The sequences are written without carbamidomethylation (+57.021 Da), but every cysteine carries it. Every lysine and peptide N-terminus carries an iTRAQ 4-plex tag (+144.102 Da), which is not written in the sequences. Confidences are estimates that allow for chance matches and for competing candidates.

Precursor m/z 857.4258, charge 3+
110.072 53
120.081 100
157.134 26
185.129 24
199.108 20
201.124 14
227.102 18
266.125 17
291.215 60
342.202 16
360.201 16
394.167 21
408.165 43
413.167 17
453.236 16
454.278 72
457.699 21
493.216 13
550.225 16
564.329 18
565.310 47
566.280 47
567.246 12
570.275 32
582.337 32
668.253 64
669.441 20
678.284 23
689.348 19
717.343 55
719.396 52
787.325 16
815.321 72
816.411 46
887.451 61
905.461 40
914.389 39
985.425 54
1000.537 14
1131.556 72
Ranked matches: {"S(+79.97)QNNFVAILDLPEGEHQYK": 0.99}
Formula: C106[13C]6H173N28[15N]2O37P
Theoretical neutral mass: 2569.2458 Da
Mass error: +3.8 ppm
Intensity explained: 88%
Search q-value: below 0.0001
From protein: 5'-AMP-activated protein kinase subunit beta-1 (Prkab1, Q9R078)
Residues: 108-126
Residues the ladder does not order: S1-N4, I8-L11, P12-E13, G14-E15
Marked peaks: 291.215 [y1]; 454.278 [y2]; 582.337 [y3]; 719.396 [y4]; 360.201 [y4^2+]; 905.461 [y6]; 453.236 [y6^2+]; 1131.556 [y8]; 566.280 [y8^2+]; 668.253 [b4]; 815.321 [b5]; 914.389 [b6]; 985.425 [b7]; 564.329 [y3-H2O]; 565.310 [y3-NH3]; 570.275 [b4-H3PO4]; 717.343 [b5-H3PO4]; 816.411 [b6-H3PO4]; 887.451 [b7-H3PO4]; 1000.537 [b8-H3PO4]; 787.325 [a5]; 157.134 [int AI-CO]; 185.129 [int AI]; 199.108 [int PE-CO]; 227.102 [int PE]; 266.125 [int HQ]; 342.202 [int ILD]; 413.167 [int PEGE]; 550.225 [int PEGEH]; 678.284 [int PEGEHQ]; 110.072 [immonium H]; 120.081 [immonium F]

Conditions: Taxonomy: Mus musculus. Recorded for this sample: material: primary astrocytes; extract: singly phosphorylated peptides; fraction: 2. The proteins underwent trypsin digestion. Instrument | Q Exactive.